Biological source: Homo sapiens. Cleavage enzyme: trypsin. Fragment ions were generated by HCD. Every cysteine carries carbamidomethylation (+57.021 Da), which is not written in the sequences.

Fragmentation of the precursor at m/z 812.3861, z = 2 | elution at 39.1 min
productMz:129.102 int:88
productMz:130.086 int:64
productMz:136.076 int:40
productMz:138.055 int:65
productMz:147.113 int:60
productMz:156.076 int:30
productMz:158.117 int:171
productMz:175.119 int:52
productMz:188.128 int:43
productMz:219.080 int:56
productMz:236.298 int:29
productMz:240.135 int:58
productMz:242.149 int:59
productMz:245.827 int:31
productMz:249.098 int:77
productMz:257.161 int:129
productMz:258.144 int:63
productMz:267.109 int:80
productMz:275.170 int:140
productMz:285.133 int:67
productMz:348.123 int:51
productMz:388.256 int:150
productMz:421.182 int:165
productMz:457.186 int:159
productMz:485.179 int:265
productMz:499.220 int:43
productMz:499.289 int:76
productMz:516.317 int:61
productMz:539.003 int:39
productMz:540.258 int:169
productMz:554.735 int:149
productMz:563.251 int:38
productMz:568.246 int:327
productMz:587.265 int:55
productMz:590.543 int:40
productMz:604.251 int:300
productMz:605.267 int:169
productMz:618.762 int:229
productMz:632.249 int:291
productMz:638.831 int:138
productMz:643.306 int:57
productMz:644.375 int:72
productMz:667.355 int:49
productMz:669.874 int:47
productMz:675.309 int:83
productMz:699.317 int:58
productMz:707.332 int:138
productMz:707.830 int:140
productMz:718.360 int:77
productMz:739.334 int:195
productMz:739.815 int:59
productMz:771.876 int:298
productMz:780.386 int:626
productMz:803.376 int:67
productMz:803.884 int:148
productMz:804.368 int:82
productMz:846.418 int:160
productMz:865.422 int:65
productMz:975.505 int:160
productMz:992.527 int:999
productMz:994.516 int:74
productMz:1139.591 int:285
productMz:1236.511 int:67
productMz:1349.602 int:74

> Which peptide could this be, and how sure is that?
AM[+15.9949]EHFPNHQQLQK, 0.99

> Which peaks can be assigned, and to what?
992.53: y8+
780.39: prec-CH4SO++
604.25: a5+
632.25: b5+
1139.59: y9+
485.18: b4+
618.76: b10++
739.33: b12++
421.18: b4-CH4SO+
975.51: y8-NH3+
457.19: a4+
388.26: y3+
554.74: b9++
803.88: prec-NH3++
275.17: y2+
638.83: y10++
257.16: y2-H2O+
129.10: y1-H2O+
675.31: b11++
267.11: internal EH
718.36: internal PNHQQL
249.10: internal EH-H2O
499.29: y4-NH3+
1349.60: b11+
644.38: y5+
803.38: prec-H2O++
1236.51: b10+
285.13: internal HF
130.09: y1-NH3+
258.14: y2-NH3+
516.32: y4+
147.11: y1+
242.15: internal QL
219.08: b2+
348.12: b3+

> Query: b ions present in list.
b2, b3, b4, b5, b9, b10, b11 and b12.